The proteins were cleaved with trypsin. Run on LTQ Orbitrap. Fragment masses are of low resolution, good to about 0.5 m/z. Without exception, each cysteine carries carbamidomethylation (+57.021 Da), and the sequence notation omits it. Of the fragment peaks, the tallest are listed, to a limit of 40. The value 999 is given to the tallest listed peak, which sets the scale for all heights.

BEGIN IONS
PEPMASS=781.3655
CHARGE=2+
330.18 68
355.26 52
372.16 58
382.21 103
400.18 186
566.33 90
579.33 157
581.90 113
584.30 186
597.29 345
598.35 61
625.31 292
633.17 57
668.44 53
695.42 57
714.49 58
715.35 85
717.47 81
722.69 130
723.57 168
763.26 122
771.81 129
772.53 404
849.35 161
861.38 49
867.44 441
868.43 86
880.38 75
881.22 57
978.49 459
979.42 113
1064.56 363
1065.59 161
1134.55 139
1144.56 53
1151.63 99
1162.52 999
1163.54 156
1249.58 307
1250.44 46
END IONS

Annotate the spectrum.
- y7, 695.42
- y10 +PGE, 978.49
- y12 +PS, 1162.52
- y12++, 581.90
- y13 +S, 1249.58
- y13++, 625.31
- y15++ +AL, 717.47
- b5, 400.18
- b7 +PS, 584.30
- b10 +PGE, 867.44
- b13 +PGL, 1134.55
- y4-H3PO4, 330.18
- y7-H3PO4, 597.29
- y10-H3PO4, 880.38
- y12-H3PO4, 1064.56
- y12-H2O, 1144.56
- y13-H3PO4, 1151.63
- y15-H3PO4++, 668.44
- b5-H2O, 382.21
- b7-H2O, 566.33
- b10-H2O, 849.35
- a5, 372.16
- prec-H2O++, 772.53
- b10 isotope, 868.43
- y10 isotope, 979.42
- y12 isotope, 1163.54
- y13 isotope, 1250.44

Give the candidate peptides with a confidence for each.
GAALSPSPGEPGLGS(+79.97)GK 99%

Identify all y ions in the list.
y7, y10, y12, y13 and y15.

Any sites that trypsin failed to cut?
None present.